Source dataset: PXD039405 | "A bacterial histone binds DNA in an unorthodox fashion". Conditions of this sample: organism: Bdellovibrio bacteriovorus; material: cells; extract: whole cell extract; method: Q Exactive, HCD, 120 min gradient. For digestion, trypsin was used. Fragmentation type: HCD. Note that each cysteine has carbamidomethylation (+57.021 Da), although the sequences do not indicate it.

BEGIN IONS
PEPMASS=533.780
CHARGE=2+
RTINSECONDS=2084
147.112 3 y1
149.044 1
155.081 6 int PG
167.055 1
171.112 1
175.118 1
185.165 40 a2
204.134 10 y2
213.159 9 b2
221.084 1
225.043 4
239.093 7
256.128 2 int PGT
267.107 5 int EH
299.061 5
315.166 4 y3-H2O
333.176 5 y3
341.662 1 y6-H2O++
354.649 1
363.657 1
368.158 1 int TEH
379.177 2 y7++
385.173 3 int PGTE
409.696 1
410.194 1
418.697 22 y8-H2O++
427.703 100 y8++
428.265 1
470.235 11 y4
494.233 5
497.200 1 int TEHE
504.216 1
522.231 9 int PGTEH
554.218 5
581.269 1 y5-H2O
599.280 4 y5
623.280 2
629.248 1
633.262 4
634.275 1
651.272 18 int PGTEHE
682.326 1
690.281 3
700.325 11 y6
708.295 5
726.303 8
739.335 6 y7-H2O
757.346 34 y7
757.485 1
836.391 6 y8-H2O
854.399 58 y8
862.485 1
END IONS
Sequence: LVPGTEHEGK
Probability correct: 99%
Chemical formula: C46H75N13O16; Monoisotopic mass: 1065.5455 Da; Backbone bonds with an ion: 8 of 9; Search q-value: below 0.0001; From protein: Superoxide dismutase (B9G79_07175, A0A1Z3N7C8); Protein positions: 42-51; Species: Bdellovibrio bacteriovorus; Precursor neutral mass: 1065.545 Da; Stretches of unproven order: L1-V2